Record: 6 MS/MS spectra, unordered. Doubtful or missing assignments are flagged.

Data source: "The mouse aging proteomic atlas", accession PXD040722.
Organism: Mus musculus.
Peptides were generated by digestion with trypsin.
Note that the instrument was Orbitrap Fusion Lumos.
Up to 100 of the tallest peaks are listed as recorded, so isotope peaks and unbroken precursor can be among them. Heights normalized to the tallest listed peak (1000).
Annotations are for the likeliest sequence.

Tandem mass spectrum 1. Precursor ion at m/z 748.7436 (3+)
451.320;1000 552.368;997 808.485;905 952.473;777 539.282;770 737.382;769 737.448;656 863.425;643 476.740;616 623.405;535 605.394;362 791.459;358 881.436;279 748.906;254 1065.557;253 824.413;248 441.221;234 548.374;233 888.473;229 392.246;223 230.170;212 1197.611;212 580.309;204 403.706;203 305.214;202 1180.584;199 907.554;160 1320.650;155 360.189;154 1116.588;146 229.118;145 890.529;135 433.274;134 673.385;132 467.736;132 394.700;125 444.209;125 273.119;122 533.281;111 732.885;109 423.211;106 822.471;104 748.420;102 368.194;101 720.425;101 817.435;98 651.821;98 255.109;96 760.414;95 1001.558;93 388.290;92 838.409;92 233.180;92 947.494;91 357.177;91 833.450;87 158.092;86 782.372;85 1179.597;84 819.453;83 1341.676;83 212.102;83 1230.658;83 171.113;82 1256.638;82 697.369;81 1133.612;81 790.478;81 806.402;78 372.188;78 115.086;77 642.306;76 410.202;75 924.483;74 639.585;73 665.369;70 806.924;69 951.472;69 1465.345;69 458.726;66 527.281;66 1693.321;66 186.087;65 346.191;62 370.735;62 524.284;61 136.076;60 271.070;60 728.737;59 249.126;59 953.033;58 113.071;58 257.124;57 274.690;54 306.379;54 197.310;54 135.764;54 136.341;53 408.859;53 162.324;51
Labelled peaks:
  451.320 y1 +K(+304.21)
  552.368 y2 +T
  623.405 y3 +A
  737.448 y4 +N
  808.485 y5 +A
  907.554 y6 +V
  392.246 b1 +(+304.21)-S
  539.282 b2 +M(+15.99)
  737.382 b4 +PT
  824.413 b5 +S
  881.436 b6 +G
  952.473 b7 +A
  1065.557 b8 +L
  1180.584 b9 +D
  605.394 y3-H2O
  720.425 y4-NH3
  790.478 y5-H2O
  791.459 y5-NH3
  890.529 y6-NH3
  673.385 y10-NH3++
  760.414 b5-CH4SO
  806.402 b5-H2O
  817.435 b6-CH4SO
  863.425 b6-H2O
  888.473 b7-CH4SO
  1001.558 b8-CH4SO
  1116.588 b9-CH4SO
  924.483 a7
  748.420 precursor+++
  158.092 internal AN-CO
  171.113 internal VA
  186.087 internal AN
  229.118 internal LD
  257.124 internal ANA
  357.177 internal GALD
  527.281 internal PTSGAL
  305.214 whole tag
Likeliest peptide: (+304.21)-SM(+15.99)PTSGALDRVANATK(+304.21) at M+1 [90%]
PTMs: a TMTpro tag on the N-terminus, oxidation on M2 and a TMTpro tag on K16; Chemical formula: C82[13C]14H165N23[15N]4O31S; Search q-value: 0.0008; Precursor neutral mass: 2243.209 Da (M+1 peak)

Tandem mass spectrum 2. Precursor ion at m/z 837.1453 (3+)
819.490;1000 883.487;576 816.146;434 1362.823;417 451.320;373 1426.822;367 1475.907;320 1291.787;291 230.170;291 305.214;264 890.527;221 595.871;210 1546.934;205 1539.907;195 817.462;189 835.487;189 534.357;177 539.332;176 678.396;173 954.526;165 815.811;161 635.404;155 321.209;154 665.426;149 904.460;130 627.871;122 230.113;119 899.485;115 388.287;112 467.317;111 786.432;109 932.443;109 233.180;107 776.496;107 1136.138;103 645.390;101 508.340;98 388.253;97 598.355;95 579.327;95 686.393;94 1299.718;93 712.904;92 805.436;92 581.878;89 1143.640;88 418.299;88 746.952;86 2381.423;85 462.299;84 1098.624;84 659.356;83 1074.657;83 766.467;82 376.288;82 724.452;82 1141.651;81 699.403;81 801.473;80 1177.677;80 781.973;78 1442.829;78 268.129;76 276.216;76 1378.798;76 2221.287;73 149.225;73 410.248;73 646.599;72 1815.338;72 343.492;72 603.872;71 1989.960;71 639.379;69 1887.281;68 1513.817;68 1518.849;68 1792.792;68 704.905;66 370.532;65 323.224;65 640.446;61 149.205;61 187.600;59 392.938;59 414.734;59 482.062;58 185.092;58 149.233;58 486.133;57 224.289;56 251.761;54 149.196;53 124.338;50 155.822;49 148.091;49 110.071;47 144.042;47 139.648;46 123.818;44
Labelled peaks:
  451.320 y1 +K(+304.21)
  598.355 y2 +M(+15.99)
  699.403 y3 +T
  786.432 y4 +S
  883.487 y5 +P
  954.526 y6 +A
  579.327 b4++
  686.393 b6++ +IT
  1442.829 b7 +A
  534.357 y2-CH4SO
  635.404 y3-CH4SO
  819.490 y5-CH4SO
  890.527 y6-CH4SO
  712.904 b7-H2O++
  815.811 precursor-CH4SO+++
  305.214 whole tag
  816.146 precursor-CH4SO+++ isotope
Likeliest peptide: (+304.21)-M(+31.99)QK(+304.21)EITALAPSTM(+15.99)K(+304.21) [40%]; else none of these [60%]
Precursor neutral mass: 2508.414 Da

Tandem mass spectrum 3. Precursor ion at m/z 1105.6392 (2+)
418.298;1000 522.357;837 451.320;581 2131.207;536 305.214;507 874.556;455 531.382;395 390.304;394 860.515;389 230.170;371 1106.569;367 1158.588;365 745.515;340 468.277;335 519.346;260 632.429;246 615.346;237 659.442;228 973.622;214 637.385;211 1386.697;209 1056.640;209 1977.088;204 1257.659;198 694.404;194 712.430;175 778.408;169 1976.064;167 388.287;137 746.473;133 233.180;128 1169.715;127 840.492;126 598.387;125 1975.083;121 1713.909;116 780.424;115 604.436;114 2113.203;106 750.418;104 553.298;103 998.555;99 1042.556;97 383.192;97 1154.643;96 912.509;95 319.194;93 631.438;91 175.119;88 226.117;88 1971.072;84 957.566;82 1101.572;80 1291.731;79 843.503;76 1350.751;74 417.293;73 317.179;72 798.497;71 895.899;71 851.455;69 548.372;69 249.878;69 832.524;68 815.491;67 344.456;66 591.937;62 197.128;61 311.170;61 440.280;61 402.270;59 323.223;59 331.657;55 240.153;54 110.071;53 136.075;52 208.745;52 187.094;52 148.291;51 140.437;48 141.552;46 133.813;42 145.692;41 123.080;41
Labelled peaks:
  451.320 y1 +K(+304.21)
  522.357 y2 +A
  637.385 y3 +N(+0.98)
  694.404 y4 +G
  912.509 y6 +AF
  1154.643 y8 +LE
  1350.751 y10 +PV
  418.298 b1 +(+304.21)-L
  531.382 b2 +L
  659.442 b3 +Q
  746.473 b4 +S
  860.515 b5 +N
  957.566 b6 +P
  1056.640 b7 +V
  1169.715 b8 +L
  390.304 a1
  631.438 a3
  832.524 a5
  311.170 internal NPV
  305.214 whole tag
Likeliest peptide: (+304.21)-LLQSNPVLEAFGN(+0.98)AK(+304.21) [99%]
PTMs: a TMTpro tag on the N-terminus, deamidation on N13 and a TMTpro tag on K15; Chemical formula: C88[13C]14H166N20[15N]4O29; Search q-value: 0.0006; Precursor neutral mass: 2209.264 Da

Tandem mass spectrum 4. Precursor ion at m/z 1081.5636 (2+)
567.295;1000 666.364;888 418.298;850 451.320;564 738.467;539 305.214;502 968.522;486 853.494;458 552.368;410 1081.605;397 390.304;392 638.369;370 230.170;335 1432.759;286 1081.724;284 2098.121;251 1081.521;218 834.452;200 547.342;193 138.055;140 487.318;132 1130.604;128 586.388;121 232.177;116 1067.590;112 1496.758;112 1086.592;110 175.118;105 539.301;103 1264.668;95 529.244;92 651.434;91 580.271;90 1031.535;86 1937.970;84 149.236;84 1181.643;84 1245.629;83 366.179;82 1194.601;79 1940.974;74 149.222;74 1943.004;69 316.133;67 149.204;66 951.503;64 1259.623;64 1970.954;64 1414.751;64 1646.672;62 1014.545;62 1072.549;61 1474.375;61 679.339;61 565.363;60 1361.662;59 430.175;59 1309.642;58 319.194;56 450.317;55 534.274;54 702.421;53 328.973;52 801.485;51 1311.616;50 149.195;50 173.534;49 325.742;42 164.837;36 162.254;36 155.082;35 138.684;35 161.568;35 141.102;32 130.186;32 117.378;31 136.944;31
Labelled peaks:
  451.320 y1 +K[+304.2071]
  552.368 y2 +T
  651.434 y3 +V
  738.467 y4 +S
  853.494 y5 +D
  968.522 y6 +N[+0.9840]
  1067.590 y7 +V
  1181.643 y8 +N
  1496.758 y11 +PAM[+15.9949]
  418.298 b1 +[+304.2071]-L
  567.295 b2 +C[+45.9877]
  666.364 b3 +V
  834.452 b5 +PA
  1194.601 b8 +M[+15.9949]NV
  951.503 y6-NH3
  1264.668 y9-CH4SO
  1432.759 y11-CH4SO
  1031.535 b7-CH4SO
  1130.604 b8-CH4SO
  1245.629 b9-CH4SO
  390.304 a1
  539.301 a2
  638.369 a3
  1072.549 precursor-H2O++
  316.133 internal PAM[+15.9949]
  430.175 internal PAM[+15.9949]N
  529.244 internal PAM[+15.9949]NV
  305.214 whole tag
Likeliest peptide: [+304.2071]-LC[+45.9877]VPAM[+15.9949]NVN[+0.9840]DSVTK[+304.2071] [90%]
Precursor neutral mass: 2161.113 Da

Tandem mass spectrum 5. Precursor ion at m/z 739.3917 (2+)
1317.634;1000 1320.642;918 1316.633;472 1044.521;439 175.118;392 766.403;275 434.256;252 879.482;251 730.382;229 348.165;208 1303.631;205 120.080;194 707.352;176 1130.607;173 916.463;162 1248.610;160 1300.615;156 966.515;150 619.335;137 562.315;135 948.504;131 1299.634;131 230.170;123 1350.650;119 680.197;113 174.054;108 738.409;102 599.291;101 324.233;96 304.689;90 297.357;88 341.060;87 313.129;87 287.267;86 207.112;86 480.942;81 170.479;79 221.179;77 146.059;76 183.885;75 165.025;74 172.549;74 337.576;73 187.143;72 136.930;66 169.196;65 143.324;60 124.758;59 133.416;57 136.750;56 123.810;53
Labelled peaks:
  175.118 y1 +R
  599.291 y4 +SFW(+3.99)
  916.463 y7 +GFL
  1044.521 y8 +Q
  434.256 b1 +(+304.21)-E
  562.315 b2 +Q
  619.335 b3 +G
  766.403 b4 +F
  879.482 b5 +L
  966.515 b6 +S
  348.165 y2-NH3
  948.504 b6-H2O
  738.409 a4
  730.382 precursor-H2O++
  120.080 F immonium
Likeliest peptide: (+304.21)-EQGFLSFW(+3.99)R [90%]
PTMs: a TMTpro tag on the N-terminus and oxidation to kynurenine on W8; Chemical formula: C63[13C]7H101N15[15N]2O18; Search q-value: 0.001; Precursor neutral mass: 1476.769 Da

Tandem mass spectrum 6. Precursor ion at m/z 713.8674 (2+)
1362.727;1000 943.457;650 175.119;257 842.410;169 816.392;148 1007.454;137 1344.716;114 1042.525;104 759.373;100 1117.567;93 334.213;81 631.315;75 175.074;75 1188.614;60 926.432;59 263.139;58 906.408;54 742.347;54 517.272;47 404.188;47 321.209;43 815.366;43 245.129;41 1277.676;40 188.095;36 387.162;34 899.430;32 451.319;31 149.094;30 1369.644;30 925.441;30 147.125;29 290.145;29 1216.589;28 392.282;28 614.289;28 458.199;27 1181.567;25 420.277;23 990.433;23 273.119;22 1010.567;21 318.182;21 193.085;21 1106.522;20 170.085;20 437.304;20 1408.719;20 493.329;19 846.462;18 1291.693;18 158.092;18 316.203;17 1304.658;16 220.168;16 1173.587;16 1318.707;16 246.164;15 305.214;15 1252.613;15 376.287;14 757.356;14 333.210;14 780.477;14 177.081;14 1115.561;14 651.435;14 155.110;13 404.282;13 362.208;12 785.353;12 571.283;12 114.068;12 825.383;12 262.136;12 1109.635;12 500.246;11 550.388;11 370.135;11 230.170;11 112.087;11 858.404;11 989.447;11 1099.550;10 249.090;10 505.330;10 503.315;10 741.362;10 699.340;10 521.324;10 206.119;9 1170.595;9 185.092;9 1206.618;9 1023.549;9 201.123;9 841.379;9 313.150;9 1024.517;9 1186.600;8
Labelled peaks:
  175.119 y1 +R
  290.145 y2 +D
  404.188 y3 +N
  517.272 y4 +L
  631.315 y5 +N
  759.373 y6 +Q
  404.282 b1 +(+304.21)-V
  505.330 b2 +T
  1023.549 b6
  1252.613 b8 +ND
  158.092 y1-NH3
  273.119 y2-NH3
  387.162 y3-NH3
  500.246 y4-NH3
  614.289 y5-NH3
  741.362 y6-H2O
  742.347 y6-NH3
  376.287 a1
  112.087 R-NH3 immonium
  305.214 whole tag
Likeliest peptide: (+304.21)-VTM(+31.99)QNLNDR [90%]
PTMs: a TMTpro tag on the N-terminus and dioxidation on M3; Chemical formula: C51[13C]7H100N16[15N]2O21S; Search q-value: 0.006; Precursor neutral mass: 1425.720 Da